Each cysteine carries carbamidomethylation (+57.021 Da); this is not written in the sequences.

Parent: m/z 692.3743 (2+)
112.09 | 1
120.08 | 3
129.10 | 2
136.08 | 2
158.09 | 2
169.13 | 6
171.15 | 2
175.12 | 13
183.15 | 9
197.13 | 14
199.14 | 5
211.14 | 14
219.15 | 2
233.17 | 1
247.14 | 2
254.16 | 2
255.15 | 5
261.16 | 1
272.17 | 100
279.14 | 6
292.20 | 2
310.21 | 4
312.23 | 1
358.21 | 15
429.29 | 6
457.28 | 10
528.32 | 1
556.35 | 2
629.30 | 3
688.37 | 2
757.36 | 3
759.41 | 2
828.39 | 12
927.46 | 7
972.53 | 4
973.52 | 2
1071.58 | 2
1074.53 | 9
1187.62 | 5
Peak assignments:
- y_2, 272.17
- internal PLF, 358.21
- b_2, 197.13
- internal PL, 211.14
- y_1, 175.12
- y_8, 828.39
- b_4, 457.28
- y_10, 1074.53
- internal PL-CO, 183.15
- y_9, 927.46
- a_2, 169.13
- a_4, 429.29
- y_2-NH3, 255.15
- y_11, 1187.62
- b_3, 310.21
- Imm-F, 120.08
- y_6, 629.30
- y_7, 757.36
- b_5, 556.35
- internal FV-CO, 219.15
- b_3-H2O, 292.20
- y_2-H2O, 254.16
- internal FV, 247.14
- y_1-NH3, 158.09
- internal LF, 261.16
- Imm-R-NH3, 112.09
- internal PLFVA, 528.32
- internal LF-CO, 233.17
Proposed sequence: VPLFVAQGANDPR
Estimated probability: 99%
Not ruled out: none found
Modified residues: none | Backbone bonds with an ion: 8 of 12 | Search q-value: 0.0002 | Protein match: Peptidase S9 prolyl oligopeptidase active sitedomain-containing protein (TPE_2272, S6A4T1) | Precursor neutral mass: 1382.734 Da

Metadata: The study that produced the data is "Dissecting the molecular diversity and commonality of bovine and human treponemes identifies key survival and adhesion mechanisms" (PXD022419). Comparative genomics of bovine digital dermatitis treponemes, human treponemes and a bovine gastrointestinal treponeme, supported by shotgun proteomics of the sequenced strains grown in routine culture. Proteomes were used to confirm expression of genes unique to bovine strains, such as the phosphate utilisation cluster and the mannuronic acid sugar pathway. Recorded for this sample: organism: Treponema pedis; material: cell pellet. Digest: trypsin. Spectrometer: Q Exactive.